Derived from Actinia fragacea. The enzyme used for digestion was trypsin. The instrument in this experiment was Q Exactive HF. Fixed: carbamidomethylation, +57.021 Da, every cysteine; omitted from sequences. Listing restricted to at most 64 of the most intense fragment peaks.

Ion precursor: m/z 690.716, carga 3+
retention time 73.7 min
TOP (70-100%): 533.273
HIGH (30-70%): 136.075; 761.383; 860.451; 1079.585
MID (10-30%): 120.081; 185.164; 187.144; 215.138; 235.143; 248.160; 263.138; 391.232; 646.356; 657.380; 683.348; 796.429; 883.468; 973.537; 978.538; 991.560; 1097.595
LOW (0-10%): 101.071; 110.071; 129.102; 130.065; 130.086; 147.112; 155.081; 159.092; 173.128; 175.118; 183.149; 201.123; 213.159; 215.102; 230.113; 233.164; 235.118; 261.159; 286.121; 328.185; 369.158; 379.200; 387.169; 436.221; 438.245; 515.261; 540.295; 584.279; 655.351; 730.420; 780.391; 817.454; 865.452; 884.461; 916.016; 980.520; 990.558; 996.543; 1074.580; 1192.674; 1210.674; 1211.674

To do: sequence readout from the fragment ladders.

The precursor at m/z 690.716, charge 3+, has a neutral mass of 2069.126 Da.

We read the y series from the C-terminus, starting from water plus a proton (19.018):
y1 147.112: +128.094 = K
y2 248.160: +101.048 = T
y3 379.200: +131.040 = M
y4 436.221: +57.021 = G
y5 533.273: +97.052 = P
y6 646.356: +113.083 = L/I
y7 761.383: +115.027 = D
y8 860.451: +99.068 = V
y9 973.537: +113.086 = L/I
y10 1074.580: +101.043 = T
Last y ion to MH+: 995.55 = a stretch that the mass alone does not identify

Beginning at a proton (1.007), read the b ions from the N-terminus:
b2 263.138: +262.131 = a gap that could be V + Y
b? 584.279: +321.141 = a stretch that the mass alone does not identify
b? 683.348: +99.069 = V
b? 796.429: +113.081 = L/I
b? 883.468: +87.039 = S
b? 996.543: +113.075 = L/I
b? 1097.595: +101.052 = T
b? 1210.674: +113.079 = L/I

That gives <gap 262.131><gap 321.141>VLSLTLVDLPGMTK; these steps do not settle the rest. Leu and Ile weigh the same, so both are written L.

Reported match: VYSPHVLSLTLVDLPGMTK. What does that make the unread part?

The gap of 262.131 is VY, calculated 262.132.
The gap of 321.141 is SPH, calculated 321.144.
Calculated mass 2069.123 Da; observed 2069.126 Da.

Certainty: 99%
Peak assignments:
147.112 y1
248.160 y2
379.200 y3
436.221 y4
533.273 y5
646.356 y6
761.383 y7
860.451 y8
973.537 y9
1074.580 y10
263.138 b2
584.279 b5
683.348 b6
796.429 b7
883.468 b8
996.543 b9
1097.595 b10
1210.674 b11
129.102 y1-H2O
130.086 y1-NH3
515.261 y5-H2O
865.452 b8-H2O
978.538 b9-H2O
1079.585 b10-H2O
540.295 b10-H2O++
1192.674 b11-H2O
235.143 a2
655.351 a6
155.081 internal PG
173.128 internal LS-CO
185.164 internal VL-CO
187.144 internal LT-CO
201.123 internal LS
213.159 internal VL
215.102 internal VD
215.138 internal LT
235.118 internal PH
286.121 internal PGM
328.185 internal LVD
387.169 internal PGMT
110.071 Imm-H
136.075 Imm-Y
1211.674 b11 13C